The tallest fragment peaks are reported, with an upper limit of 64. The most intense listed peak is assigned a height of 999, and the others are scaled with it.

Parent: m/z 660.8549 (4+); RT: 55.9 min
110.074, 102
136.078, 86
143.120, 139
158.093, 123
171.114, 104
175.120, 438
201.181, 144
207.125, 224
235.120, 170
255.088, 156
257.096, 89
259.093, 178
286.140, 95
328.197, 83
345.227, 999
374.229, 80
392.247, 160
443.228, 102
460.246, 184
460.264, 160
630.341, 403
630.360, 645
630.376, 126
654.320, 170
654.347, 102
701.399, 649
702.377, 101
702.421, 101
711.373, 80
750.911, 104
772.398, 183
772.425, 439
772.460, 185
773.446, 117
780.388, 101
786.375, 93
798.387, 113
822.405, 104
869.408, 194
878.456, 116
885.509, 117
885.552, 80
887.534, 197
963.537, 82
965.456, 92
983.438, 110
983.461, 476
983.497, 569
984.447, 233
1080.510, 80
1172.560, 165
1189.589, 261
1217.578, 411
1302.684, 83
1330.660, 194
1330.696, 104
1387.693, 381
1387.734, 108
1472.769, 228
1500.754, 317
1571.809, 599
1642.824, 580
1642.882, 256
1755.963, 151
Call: (+304.21)-SFDGSANPHLGLAAIIAAGIDGLR 0.99
Mods: an iTRAQ 8-plex tag on the N-terminus
Monoisotopic mass: 2639.4338 Da
Precursor mass error: -16.4 ppm
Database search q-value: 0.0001
Organism: Arachis hypogaea
Order not shown by the fragments: F2-D3, A6-N7, G19-I20, G22-L23
What each peak is: 345.227: y3+; 701.399: y7+; 630.360: y6+; 1571.809: b13+; 1642.824: b14+; 983.461: b7+; 772.425: y8+; 175.120: y1+; 1217.578: b9+; 1387.693: b11+; 1500.754: b12+; 1189.589: a9+; 1472.769: a12+; 1330.660: b10+; 772.460: y16-NH3++; 460.246: y4+; 392.247: b1+; 1755.963: b15+; 158.093: y1-NH3+; 885.509: y9+; 878.456: b15++; 798.387: b5+; 110.074: immonium H; 443.228: y4-NH3+; 654.347: b3+; 780.388: b5-H2O+; 286.140: int GID; 965.456: b7-H2O+; 328.197: y3-NH3+; 1080.510: b8+; 711.373: b4+

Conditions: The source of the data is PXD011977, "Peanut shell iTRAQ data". Sample origin: Arachis hypogaea. Sample conditions: run type: fraction series; material: shell; extract: high-pH reversed-phase peptide fraction; itraq channels: mixed treatment conditions. The peptides come from proteins digested with trypsin. Run on TripleTOF 5600.